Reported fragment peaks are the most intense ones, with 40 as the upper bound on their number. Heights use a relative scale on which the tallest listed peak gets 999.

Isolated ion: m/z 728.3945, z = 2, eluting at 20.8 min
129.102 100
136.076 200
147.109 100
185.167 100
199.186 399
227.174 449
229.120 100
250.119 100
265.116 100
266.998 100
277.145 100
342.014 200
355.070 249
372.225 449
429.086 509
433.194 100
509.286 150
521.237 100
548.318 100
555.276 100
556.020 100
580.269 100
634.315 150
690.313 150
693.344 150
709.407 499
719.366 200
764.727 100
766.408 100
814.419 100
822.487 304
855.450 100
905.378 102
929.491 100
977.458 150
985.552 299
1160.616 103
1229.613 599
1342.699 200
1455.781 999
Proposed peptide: ILDEYLSLHPQK
ID confidence: very high, 99%
PTMs: none | Formula: C67H106N16O20 | Calculated monoisotopic mass: 1454.7769 Da | Precursor error: -1.7 ppm | Intensity explained: 43% | Backbone bonds with an ion: 7 of 11 | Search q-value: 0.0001 | Neutral mass: 1454.774 Da | Residues whose order the peaks leave open: D3-E4, S7-L8, P10-K12
Peak annotations:
129.102 100 y1-H2O
136.076 200 imm(Y)
147.109 100 ?
185.167 100 ?
199.186 399 ?
227.174 449 b2
229.120 100 internal-LD
250.119 100 ?
265.116 100 ?
266.998 100 ?
277.145 100 ?
342.014 200 ?
355.070 249 ?
372.225 449 y3
429.086 509 ?
433.194 100 ?
509.286 150 y4
521.237 100 ?
548.318 100 ?
555.276 100 ?
556.020 100 ?
580.269 100 ?
634.315 150 b5
690.313 150 ?
693.344 150 ?
709.407 499 y6
719.366 200 ?
764.727 100 ?
766.408 100 ?
814.419 100 ?
822.487 304 y7
855.450 100 ?
905.378 102 ?
929.491 100 b8-H2O
977.458 150 ?
985.552 299 y8
1160.616 103 ?
1229.613 599 y10
1342.699 200 y11
1455.781 999 ?

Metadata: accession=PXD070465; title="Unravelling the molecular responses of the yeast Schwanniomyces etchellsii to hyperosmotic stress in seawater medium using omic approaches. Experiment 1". The sample: organism: Schwanniomyces etchellsii; strain: CECT 11406; material: yeast cells. Digestion enzyme: trypsin. Measurements were performed with TripleTOF 6600+ as the instrument.